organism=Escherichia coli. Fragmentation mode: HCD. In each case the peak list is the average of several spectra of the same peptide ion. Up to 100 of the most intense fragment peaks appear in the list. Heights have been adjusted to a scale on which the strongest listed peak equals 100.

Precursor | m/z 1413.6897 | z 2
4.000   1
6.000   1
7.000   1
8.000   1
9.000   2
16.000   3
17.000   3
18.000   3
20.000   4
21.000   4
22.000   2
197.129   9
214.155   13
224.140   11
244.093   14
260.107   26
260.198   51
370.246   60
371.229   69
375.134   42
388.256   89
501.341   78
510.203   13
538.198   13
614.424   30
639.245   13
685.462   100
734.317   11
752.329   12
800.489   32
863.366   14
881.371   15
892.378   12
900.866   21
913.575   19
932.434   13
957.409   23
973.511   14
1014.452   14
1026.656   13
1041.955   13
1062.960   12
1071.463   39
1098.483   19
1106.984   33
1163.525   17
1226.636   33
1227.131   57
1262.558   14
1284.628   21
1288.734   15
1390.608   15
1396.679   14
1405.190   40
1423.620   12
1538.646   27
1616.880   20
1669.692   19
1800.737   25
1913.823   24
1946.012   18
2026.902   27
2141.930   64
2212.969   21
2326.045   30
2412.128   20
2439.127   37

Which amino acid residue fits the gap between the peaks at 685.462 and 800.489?
The observed gap, 115.027, agrees with the residue mass of aspartate (D), 115.027.

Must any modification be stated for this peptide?
No.

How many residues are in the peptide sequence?
Length: 24 residues.

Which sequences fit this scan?
MQDYTLEAEEGRDMMLLDALIQLK
Conf.: 0.99
Other contenders: none in contention

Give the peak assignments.
- 685.462: y6
- 388.256: y3
- 501.341: y4
- 371.229: y3-NH3
- 2141.930: b18
- 370.246: y3-H2O
- 1227.131: y21²⁺+i
- 260.198: y2
- 375.134: b3
- 1405.190: precursor-NH3²⁺
- 1071.463: b18²⁺
- 2439.127: b21
- 1106.984: b19²⁺
- 1226.636: y21²⁺
- 800.489: y7
- 614.424: y5
- 2326.045: b20
- 2026.902: b17
- 1538.646: b13
- 260.107: b2
- 1800.737: b15
- 1913.823: b16
- 957.409: b16²⁺
- 900.866: b15²⁺
- 2212.969: b19
- 1616.880: y14
- 913.575: y8
- 1669.692: b14
- 1946.012: y17
- 1163.525: b20²⁺
- 1288.734: y11
- 881.371: b7
- 863.366: b7-H2O
- 244.093: int QD
- 973.511: y17²⁺
- 510.203: a4
- 1026.656: y9
- 639.245: b5
- 538.198: b4
- 1423.620: b12
- 752.329: b6
- 1062.960: b18-NH3²⁺
- 734.317: b6-H2O

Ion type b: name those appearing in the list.
b2, b3, b4, b5, b6, b7, b12, b13, b14, b15, b16, b17, b18, b19, b20 and b21.